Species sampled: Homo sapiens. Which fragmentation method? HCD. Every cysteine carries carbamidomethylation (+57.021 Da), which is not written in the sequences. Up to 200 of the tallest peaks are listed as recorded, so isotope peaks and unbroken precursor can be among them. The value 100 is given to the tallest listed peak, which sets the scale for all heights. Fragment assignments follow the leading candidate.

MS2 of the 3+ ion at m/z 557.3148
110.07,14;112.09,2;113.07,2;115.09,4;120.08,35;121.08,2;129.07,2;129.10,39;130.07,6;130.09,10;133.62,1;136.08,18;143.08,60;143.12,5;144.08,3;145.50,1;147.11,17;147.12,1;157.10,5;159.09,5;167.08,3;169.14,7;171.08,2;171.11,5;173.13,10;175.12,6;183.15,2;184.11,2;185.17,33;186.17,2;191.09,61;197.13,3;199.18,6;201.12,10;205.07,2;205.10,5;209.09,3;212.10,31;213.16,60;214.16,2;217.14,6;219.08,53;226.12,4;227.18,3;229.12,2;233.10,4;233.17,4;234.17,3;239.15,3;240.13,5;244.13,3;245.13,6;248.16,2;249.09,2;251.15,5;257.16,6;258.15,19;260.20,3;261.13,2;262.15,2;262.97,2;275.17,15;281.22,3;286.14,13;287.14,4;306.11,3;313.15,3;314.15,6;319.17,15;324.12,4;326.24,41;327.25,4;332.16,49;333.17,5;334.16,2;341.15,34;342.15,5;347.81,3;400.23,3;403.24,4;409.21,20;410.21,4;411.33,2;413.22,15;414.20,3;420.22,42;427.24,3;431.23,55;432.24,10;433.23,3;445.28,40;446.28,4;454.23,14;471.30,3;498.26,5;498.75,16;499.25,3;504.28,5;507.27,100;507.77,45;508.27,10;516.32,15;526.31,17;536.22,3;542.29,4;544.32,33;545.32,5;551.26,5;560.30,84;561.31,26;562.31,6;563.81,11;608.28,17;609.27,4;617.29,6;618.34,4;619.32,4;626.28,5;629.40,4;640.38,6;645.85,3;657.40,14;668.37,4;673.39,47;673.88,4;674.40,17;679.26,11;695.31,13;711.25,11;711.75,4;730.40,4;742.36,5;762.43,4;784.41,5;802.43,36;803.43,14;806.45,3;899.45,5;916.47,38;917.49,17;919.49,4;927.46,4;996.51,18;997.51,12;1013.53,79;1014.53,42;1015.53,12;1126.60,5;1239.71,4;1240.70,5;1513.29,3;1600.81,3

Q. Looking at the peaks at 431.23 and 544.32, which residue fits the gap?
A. The step is 113.09; leucine or isoleucine (L/I) has residue mass 113.08 and matches it.

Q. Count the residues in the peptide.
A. Length: 15 residues.

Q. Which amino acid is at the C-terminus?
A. Lysine (K).

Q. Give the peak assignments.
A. y(1) = 147.11, y(2) = 275.17, y(5) = 560.30, y(6) = 673.39, y(7) = 802.43, y(8) = 916.47, y(9) = 1013.53, y(9)++ = 507.27, y(10) = 1126.60, y(10)++ = 563.81, y(11) = 1239.71, b(2) = 219.08, b(3) = 332.16, b(4) = 431.23, b(5) = 544.32, b(6) = 657.40, y(1)-H2O = 129.10, y(1)-NH3 = 130.09, y(2)-H2O = 257.16, y(2)-NH3 = 258.15, y(5)-H2O = 542.29, y(8)-NH3 = 899.45, y(9)-NH3 = 996.51, y(9)-H2O++ = 498.26, y(9)-NH3++ = 498.75, b(3)-H2O = 314.15, b(4)-H2O = 413.22, b(5)-H2O = 526.31, a(2) = 191.09, a(4) = 403.24, a(5) = 516.32, a(6) = 629.40, int. GL-CO = 143.12, int. GL = 171.11, int. PN-CO = 184.11, int. IV-CO = 185.17, int. LL-CO = 199.18, int. ID-CO = 201.12, int. PN = 212.10, int. IV = 213.16, int. MI-CO = 217.14, int. LL = 227.18, int. ID = 229.12, int. MI = 245.13, int. IDG = 286.14, int. IVL = 326.24, int. PNE = 341.15, int. LPNE = 454.23, int. PNEIDG = 626.28, int. IV-CO isotope = 186.17, int. IV isotope = 214.16, int. IDG isotope = 287.14, int. IVL isotope = 327.25, b(3) isotope = 333.17, int. PNE isotope = 342.15, b(4) isotope = 432.24, y(9)++ isotope = 507.77, y(9)++ 2nd isotope = 508.27, b(5) isotope = 545.32, y(5) isotope = 561.31, y(5) 2nd isotope = 562.31, y(6) isotope = 674.40, y(7) isotope = 803.43, y(9)-NH3 isotope = 997.51, y(9) isotope = 1014.53, y(9) 2nd isotope = 1015.53, y(11) isotope = 1240.70

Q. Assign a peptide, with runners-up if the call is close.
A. SMIVLLPNEIDGLQK, 99%

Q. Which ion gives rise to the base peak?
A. That peak, m/z 507.27, is y(9)++: the last 9 residues (PNEIDGLQK), charge 2+.

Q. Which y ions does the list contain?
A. y1, y2, y5, y6, y7, y8, y9, y10 and y11.